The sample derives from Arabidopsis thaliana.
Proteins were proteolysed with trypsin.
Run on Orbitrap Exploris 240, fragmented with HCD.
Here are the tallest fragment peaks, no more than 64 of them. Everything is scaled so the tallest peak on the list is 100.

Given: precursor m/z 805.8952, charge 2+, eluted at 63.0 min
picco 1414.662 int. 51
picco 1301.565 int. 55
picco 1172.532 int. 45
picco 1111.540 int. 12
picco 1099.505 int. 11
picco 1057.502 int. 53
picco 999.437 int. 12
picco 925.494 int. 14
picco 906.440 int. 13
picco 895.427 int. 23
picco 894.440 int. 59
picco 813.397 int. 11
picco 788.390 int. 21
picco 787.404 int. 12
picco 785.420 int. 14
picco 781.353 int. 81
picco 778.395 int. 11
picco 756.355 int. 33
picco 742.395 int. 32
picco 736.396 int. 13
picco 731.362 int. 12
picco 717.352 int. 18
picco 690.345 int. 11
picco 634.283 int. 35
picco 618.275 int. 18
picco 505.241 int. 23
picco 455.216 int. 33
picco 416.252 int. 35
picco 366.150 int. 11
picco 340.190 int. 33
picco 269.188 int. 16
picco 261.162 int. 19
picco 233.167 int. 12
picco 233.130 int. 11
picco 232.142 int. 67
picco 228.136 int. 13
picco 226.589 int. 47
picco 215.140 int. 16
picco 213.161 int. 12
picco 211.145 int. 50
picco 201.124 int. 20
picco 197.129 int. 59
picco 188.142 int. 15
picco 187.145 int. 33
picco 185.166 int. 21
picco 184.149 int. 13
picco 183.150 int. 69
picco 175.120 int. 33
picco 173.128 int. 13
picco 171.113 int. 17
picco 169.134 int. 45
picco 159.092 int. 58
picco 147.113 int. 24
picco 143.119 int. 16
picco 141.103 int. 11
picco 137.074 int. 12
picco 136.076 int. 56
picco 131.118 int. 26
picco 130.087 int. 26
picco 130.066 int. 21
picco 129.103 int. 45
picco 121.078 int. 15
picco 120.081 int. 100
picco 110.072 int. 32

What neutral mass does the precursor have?
Result 1609.776 Da; calc: (m/z − 1.00728) × 2.

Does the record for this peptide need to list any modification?
Modifications to report: none.

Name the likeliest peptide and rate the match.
{"VPLEDYLFEASDGR": "near certain, 99%"}

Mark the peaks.
175.120,y1
232.142,y2
505.241,y5
634.283,y6
781.353,y7
894.440,y8
1057.502,y9
1172.532,y10
1301.565,y11
1414.662,y12
756.355,y13²⁺
197.129,b2
717.352,b6
169.134,a2
183.150,internal-PL-CO
211.145,internal-PL
233.167,internal-LF-CO
261.162,internal-LF
340.190,internal-PLE
455.216,internal-PLED
731.362,internal-PLEDYL
120.081,immonium F
136.076,immonium Y

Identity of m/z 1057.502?
m/z 1057.502 is identified as y9, representing the last 9 residues (YLFEASDGR), charge 1+.

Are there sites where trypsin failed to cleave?
The peptide contains none.